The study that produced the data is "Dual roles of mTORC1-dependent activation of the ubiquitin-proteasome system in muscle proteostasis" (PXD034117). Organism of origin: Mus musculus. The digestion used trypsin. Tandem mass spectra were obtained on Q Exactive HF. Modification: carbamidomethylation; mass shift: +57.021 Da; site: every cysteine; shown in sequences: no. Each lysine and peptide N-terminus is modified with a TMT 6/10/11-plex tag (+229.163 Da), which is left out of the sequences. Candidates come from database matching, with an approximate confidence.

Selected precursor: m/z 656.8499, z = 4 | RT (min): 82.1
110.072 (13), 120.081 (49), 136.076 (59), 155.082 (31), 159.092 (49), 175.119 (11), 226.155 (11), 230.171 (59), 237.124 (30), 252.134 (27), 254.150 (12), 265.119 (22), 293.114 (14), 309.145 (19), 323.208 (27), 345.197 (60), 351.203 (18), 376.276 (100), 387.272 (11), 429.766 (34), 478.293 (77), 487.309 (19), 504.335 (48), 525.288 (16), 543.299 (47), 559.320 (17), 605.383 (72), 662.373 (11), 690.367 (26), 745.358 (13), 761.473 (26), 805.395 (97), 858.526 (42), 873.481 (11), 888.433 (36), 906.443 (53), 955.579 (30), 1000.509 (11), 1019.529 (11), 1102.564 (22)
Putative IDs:
  DPTFDTITYEWAPPGVTQK (firm)
Mods: only the fixed ones
Calculated monoisotopic mass: 2623.3576 Da
Share of listed intensity explained: 89%
Source protein: LIM and cysteine-rich domains protein 1 (Lmcd1, Q8VEE1)
Residues: 110-128
Taxon: Mus musculus
Observed mass: 2623.370 Da
Identified fragments: 120.081 is F immonium, 136.076 is Y immonium, 155.082 is int. PG, 159.092 is W immonium, 230.171 is tag ion, 237.124 is int. TY-CO, 252.134 is int. PPG, 254.150 is int. PGV, 265.119 is int. TY, 293.114 is int. YE, 345.197 is b1+, 351.203 is int. PPGV, 376.276 is y1+, 429.766 is y6++, 478.293 is y7++, 487.309 is y2-NH3+, 504.335 is y2+, 525.288 is b3-H2O+, 543.299 is b3+, 605.383 is y3+, 662.373 is y10-H2O++, 690.367 is b4+, 761.473 is y5+, 805.395 is b5+, 858.526 is y6+, 888.433 is b6-H2O+, 906.443 is b6+, 955.579 is y7+, 1019.529 is b7+, 1102.564 is b8-H2O+